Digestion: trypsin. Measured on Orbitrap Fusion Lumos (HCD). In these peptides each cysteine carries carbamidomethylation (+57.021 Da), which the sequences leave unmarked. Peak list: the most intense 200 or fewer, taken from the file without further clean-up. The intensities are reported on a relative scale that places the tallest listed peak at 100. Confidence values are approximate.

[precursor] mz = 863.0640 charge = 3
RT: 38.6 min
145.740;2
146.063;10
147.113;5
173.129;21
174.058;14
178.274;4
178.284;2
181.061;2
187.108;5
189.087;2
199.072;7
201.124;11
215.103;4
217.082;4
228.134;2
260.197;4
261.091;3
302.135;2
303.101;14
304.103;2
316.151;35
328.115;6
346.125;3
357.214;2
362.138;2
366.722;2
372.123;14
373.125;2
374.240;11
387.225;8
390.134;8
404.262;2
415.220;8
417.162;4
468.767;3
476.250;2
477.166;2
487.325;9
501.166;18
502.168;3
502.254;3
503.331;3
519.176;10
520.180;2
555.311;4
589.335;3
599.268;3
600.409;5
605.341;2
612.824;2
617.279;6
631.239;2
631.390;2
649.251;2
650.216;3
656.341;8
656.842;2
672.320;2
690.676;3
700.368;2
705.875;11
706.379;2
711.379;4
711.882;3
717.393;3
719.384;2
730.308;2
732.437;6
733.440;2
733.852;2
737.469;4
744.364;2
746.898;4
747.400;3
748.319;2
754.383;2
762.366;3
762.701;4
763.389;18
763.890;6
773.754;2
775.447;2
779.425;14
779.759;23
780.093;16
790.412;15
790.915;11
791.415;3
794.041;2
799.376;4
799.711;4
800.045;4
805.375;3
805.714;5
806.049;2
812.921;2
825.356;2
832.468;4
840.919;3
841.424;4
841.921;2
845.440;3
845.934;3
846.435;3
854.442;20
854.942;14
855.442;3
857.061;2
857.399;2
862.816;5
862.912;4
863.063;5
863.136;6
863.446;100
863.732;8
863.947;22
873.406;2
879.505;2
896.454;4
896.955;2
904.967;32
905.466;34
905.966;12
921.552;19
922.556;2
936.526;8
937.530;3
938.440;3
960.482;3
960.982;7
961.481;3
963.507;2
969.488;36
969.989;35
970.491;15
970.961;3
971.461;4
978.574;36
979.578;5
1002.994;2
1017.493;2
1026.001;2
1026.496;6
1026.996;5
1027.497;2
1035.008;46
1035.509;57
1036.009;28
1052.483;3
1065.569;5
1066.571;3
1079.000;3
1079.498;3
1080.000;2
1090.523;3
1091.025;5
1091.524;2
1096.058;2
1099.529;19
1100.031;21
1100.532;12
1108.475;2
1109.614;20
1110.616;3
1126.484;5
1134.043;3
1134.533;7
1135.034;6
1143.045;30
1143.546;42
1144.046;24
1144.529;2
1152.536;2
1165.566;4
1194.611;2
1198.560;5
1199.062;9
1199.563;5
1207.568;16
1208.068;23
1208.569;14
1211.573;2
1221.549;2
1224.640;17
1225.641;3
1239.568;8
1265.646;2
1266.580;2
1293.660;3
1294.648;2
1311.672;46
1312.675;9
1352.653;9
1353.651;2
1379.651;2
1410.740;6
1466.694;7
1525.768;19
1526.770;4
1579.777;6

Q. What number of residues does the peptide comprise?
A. It contains 22 residues.

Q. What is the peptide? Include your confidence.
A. [Acetyl]-MESEMETQSARAEEGFTQVTRK
Certainty: 99%

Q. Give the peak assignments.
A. 1035.509: y18(2+)+i, 1035.008: y18(2+), 1143.546: y20(2+)+i, 969.488: y17(2+), 969.989: y17(2+)+i, 905.466: y16(2+)+i, 904.967: y16(2+), 1143.045: y20(2+), 1036.009: y18(2+)+2i, 1144.046: y20(2+)+2i, 1208.068: y21(2+)+i, 1100.031: y19(2+)+i, 173.129: internal VT-28, 854.442: y15(2+), 1099.529: y19(2+), 501.166: b4-18, 1207.568: y21(2+), 790.412: y14(2+), 970.491: y17(2+)+2i, 174.058: b1, 1208.569: y21(2+)+2i, 372.123: b3-18, 303.101: b2, 854.942: y15(2+)+i, 905.966: y16(2+)+2i, 1100.532: y19(2+)+2i, 790.915: y14(2+)+i, 201.124: internal VT, 146.063: a1, 519.176: b4, 1199.062: y21-17(2+), 936.526: y8, 390.134: b3, 199.072: internal ES-18, 960.982: y17-17(2+), 1134.533: y20-17(2+), 328.115: internal ESE-18, 1026.496: y18-17(2+), 732.437: y6, 1135.034: y20-17(2+)+i, 1026.996: y18-17(2+)+i, 805.714: y21(3+)+i, 1091.025: y19-17(2+), 1065.569: y9, 1199.563: y21-17(2+)+i, 1198.560: y21-18(2+), 147.113: y1, 863.063: precursor(3+), 896.454: y16-17(2+), 217.082: internal ES, 762.701: y20(3+)+i, 711.379: y12(2+), 746.898: y13(2+), 791.415: y14(2+)+2i, 961.481: y17-17(2+)+i, 937.530: y8+i, 845.934: y15-17(2+), 747.400: y13(2+)+i, 960.482: y17-18(2+), 855.442: y15(2+)+2i, 711.882: y12(2+)+i, 502.168: b4-18+i, 1134.043: y20-18(2+), 805.375: y21(3+), 503.331: y4, 261.091: internal EM, 1090.523: y19-18(2+), 468.767: y8(2+), 346.125: internal ESE, 650.216: b5, 1066.571: y9+i, 762.366: y20(3+), 846.435: y15-17(2+)+i, 845.440: y15-18(2+), 631.390: y5, 1091.524: y19-17(2+)+i, 189.087: internal ES-28, 896.955: y16-17(2+)+i, 362.138: a3, 404.262: y3, 1026.001: y18-18(2+), 806.049: y21(3+)+2i, 857.399: precursor-18(3+)+i, 366.722: y6(2+), 857.061: precursor-18(3+), 373.125: b3-18+i, 228.134: internal QV, 733.440: y6+i, 1265.646: y11, 879.505: y7, 477.166: internal ESEM, 476.250: internal FTQV, 1194.611: y10, 1027.497: y18-17(2+)+2i, 304.103: b2+i, 520.180: b4+i